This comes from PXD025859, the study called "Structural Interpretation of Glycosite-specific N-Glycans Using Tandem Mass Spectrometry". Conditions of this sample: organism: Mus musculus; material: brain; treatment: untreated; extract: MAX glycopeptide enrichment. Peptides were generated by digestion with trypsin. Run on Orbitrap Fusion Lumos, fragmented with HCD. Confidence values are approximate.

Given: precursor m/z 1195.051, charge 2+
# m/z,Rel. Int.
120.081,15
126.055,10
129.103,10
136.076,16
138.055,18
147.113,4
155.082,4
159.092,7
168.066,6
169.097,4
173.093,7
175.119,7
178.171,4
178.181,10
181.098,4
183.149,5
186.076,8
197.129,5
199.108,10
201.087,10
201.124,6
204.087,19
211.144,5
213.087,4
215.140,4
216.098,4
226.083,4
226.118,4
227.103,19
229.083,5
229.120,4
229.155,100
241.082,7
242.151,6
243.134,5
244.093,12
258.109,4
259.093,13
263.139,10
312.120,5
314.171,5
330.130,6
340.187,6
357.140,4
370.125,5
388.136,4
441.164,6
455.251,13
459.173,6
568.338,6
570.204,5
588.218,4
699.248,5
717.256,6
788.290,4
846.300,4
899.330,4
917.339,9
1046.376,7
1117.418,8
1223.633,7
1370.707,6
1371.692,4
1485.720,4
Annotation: 229.155 (y2) | 455.251 (y4) | 568.338 (y5) | 201.087 (b2) | 330.130 (b3) | 459.173 (b4) | 588.218 (b5) | 717.256 (b6) | 846.300 (b7) | 917.339 (b8) | 1046.376 (b9) | 1117.418 (b10) | 211.144 (y2-H2O) | 340.187 (y3-H2O) | 312.120 (b3-H2O) | 441.164 (b4-H2O) | 570.204 (b5-H2O) | 699.248 (b6-H2O) | 899.330 (b8-H2O) | 173.093 (a2) | 199.108 (int(PE-CO)) | 201.124 (int(VE-CO)) | 215.140 (int(EL-CO)) | 227.103 (int(PE)) | 229.120 (int(VE)) | 241.082 (int(EE-H2O)) | 243.134 (int(EL)) | 259.093 (int(EE)) | 314.171 (int(LAE)) | 370.125 (int(EEE-H2O)) | 388.136 (int(EEE)) | 136.076 (Y immonium)
Ranked matches: {"EAEEEEEAEAVEYLAELPEPL": "99%"}
PTMs: none | Elemental formula: C104H157N21O43 | Cleavages seen: 12 of 20 | Source protein: F-box only protein 2 (Fbxo2, Q80UW2) | Position in protein: 38-58 | Taxon: Mus musculus | Measured neutral mass: 2388.087 Da | Termini: one end was not made by the enzyme | Order not fixed by the main ion series: E1-A2, V11-E16, P18-E19, P20-L21